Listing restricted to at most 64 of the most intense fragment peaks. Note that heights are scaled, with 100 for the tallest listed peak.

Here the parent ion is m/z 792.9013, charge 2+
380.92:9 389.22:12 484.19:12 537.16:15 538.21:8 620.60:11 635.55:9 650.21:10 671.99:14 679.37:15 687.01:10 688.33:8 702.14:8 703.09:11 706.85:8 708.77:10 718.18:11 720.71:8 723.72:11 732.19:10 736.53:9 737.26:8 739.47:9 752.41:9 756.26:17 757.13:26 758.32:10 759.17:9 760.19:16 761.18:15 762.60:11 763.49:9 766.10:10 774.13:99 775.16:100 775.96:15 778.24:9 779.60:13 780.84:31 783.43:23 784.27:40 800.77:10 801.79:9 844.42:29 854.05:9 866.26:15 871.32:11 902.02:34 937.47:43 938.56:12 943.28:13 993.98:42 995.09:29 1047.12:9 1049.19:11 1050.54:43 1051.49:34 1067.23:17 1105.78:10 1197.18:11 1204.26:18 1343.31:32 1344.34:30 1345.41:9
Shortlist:
* IQFENSSEIGVFSK, probability 99%
PTMs: none
Precursor mass error: +3.1 ppm
Matched intensity: 13%
Bonds covered: 6 of 13
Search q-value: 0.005
Source protein: Eukaryotic translation initiation factor 6 (EIF6, A0A8T2RPF2)
Location: 5-18
Protein's organism: Ceratopteris richardii
Measured neutral mass: 1583.788 Da
Fragment ions:
mz,ion
380.92,y3 +FSK
537.16,y5 +GV
650.21,y6 +I
866.26,y8 +SE
1067.23,y10 +NS
1343.31,y12 +FE
1204.26,b11
702.14,b6-NH3
1344.34,y12 isotope

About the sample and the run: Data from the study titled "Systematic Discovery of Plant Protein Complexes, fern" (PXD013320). Species: Ceratopteris richardii. Recorded for this sample: run type: fraction series; material: frond extract; extract: native extract, size exclusion chromatography. The digest was prepared with trypsin. These spectra were measured on Orbitrap Fusion. Low-resolution MS/MS; allow 0.5 m/z on fragment masses.